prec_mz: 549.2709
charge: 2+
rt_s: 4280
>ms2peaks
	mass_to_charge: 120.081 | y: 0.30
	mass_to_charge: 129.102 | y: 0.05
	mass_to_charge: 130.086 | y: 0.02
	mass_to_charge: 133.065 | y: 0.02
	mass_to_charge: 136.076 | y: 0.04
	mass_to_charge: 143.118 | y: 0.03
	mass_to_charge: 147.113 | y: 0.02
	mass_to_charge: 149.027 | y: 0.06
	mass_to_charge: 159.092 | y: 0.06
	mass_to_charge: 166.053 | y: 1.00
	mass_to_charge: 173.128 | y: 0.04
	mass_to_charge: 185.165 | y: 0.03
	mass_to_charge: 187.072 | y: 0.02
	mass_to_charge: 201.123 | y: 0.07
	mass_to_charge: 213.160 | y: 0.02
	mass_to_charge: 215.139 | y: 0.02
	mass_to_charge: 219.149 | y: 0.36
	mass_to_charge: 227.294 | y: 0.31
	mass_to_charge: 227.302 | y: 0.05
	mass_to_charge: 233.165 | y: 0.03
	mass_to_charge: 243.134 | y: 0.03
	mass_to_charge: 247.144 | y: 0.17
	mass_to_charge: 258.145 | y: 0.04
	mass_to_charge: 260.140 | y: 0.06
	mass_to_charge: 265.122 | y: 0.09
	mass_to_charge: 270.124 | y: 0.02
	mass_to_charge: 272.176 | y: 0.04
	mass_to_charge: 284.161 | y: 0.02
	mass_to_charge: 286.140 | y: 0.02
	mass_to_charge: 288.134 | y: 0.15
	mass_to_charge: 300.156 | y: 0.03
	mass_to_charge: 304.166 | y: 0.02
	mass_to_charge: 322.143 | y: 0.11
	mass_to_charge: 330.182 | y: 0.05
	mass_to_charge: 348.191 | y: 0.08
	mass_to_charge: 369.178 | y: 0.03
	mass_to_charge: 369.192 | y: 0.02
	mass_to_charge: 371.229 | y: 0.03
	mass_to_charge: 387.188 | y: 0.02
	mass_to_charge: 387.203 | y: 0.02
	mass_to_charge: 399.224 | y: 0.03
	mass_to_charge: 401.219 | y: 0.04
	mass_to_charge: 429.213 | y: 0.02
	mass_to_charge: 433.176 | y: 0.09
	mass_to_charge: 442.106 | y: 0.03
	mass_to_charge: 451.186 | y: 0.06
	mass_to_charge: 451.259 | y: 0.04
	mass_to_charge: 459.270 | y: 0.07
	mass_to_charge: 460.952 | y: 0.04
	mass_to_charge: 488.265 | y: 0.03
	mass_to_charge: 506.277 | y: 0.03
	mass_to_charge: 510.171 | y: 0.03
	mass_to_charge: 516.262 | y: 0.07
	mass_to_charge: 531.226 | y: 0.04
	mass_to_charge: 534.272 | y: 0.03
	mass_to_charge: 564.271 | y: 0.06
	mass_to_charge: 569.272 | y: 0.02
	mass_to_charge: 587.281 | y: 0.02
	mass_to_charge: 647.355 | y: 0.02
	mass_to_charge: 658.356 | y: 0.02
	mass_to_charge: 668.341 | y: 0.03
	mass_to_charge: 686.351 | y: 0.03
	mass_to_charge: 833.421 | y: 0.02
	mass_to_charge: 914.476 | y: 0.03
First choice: FVTWIEGVM[Oxidation]
Match confidence: confident, 99%
Other possibilities: n/a
PTMs: oxidation on M9
Formula: C52H76N10O14S
Precursor error: +0.8 ppm
Bond coverage: 7 of 8
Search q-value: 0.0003
Observed mass: 1096.527 Da
Marked peaks:
- immonium F, 120.08
- immonium W, 159.09
- y1, 166.05
- int. EG, 187.07
- y2-CH4SO, 201.12
- int. IE-CO, 215.14
- a2, 219.15
- int. IE, 243.13
- b2, 247.14
- y3-CH4SO, 258.15
- int. TW-CO, 260.14
- y2, 265.12
- int. TW-H2O, 270.12
- int. EGV, 286.14
- int. TW, 288.13
- int. IEG, 300.16
- y3, 322.14
- b3-H2O, 330.18
- b3, 348.19
- int. VTW-H2O, 369.19
- y4-CH4SO, 387.19
- int. VTW, 387.20
- int. IEGV, 399.22
- int. TWI, 401.22
- int. WIE, 429.21
- y4-H2O, 433.18
- y4, 451.19
- a4, 506.28
- b4-H2O, 516.26
- b4, 534.27
- y5, 564.27
- b5, 647.36
- y6-CH4SO, 686.35
- b7, 833.42
- b8-H2O, 914.48

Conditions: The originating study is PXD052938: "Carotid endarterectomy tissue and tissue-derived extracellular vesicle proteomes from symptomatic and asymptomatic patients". The sample was taken from Homo sapiens. Digestion enzyme: trypsin. Spectra were recorded on Orbitrap Exploris 480 using HCD fragmentation.